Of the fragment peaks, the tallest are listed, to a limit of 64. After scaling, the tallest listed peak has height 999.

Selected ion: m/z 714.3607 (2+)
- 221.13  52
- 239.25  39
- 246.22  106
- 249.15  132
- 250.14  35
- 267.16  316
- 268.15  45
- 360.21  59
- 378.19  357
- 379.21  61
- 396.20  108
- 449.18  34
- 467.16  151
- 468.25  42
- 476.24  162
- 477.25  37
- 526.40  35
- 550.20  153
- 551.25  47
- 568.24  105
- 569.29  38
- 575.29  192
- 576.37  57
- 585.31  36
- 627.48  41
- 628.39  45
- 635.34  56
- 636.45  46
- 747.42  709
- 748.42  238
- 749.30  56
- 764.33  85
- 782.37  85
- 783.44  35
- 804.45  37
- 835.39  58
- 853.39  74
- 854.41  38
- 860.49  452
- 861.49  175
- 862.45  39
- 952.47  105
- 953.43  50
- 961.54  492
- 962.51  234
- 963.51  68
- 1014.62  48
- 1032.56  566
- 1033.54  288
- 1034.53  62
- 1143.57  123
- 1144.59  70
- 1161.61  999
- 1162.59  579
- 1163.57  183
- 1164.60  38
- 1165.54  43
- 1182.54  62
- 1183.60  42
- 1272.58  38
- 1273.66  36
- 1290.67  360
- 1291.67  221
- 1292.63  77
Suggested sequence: HEEATLTAVTEAR
Reliability: 0.99
Theoretical neutral mass: 1426.7052 Da
Share of listed intensity explained: 88%
Organism: Bdellovibrio bacteriovorus
Precursor neutral mass: 1426.707 Da
Ion assignments: [(246.22, "y2 +AR"), (476.24, "y4 +TE"), (575.29, "y5 +V"), (747.42, "y7 +TA"), (860.49, "y8 +L"), (961.54, "y9 +T"), (1032.56, "y10 +A"), (1161.61, "y11 +E"), (1290.67, "y12 +E"), (267.16, "b2 +HE"), (396.20, "b3 +E"), (467.16, "b4 +A"), (568.24, "b5 +T"), (782.37, "b7 +LT"), (853.39, "b8 +A"), (952.47, "b9 +V"), (1182.54, "b11 +TE"), (628.39, "y6-H2O"), (1014.62, "y10-H2O"), (1143.57, "y11-H2O"), (1272.58, "y12-H2O"), (249.15, "b2-H2O"), (378.19, "b3-H2O"), (449.18, "b4-H2O"), (550.20, "b5-H2O"), (764.33, "b7-H2O"), (835.39, "b8-H2O"), (239.25, "a2"), (379.21, "b3-H2O+i"), (468.25, "b4+i"), (477.25, "y4+i"), (569.29, "b5+i"), (576.37, "y5+i"), (748.42, "y7+i"), (783.44, "b7+i"), (854.41, "b8+i"), (861.49, "y8+i"), (953.43, "b9+i"), (962.51, "y9+i"), (1033.54, "y10+i"), (1162.59, "y11+i"), (1183.60, "b11+i"), (1291.67, "y12+i")]

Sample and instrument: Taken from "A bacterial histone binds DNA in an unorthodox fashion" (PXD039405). Sample conditions: organism: Bdellovibrio bacteriovorus; material: cells; extract: sucrose gradient top fraction (soluble cytosolic proteins); method: LTQ Orbitrap Velos, CID, 120 min stepped gradient. Digestion was done with trypsin. MS2 fragmentation method: CID. Fragments were measured at unit resolution, so match them within 0.5 m/z.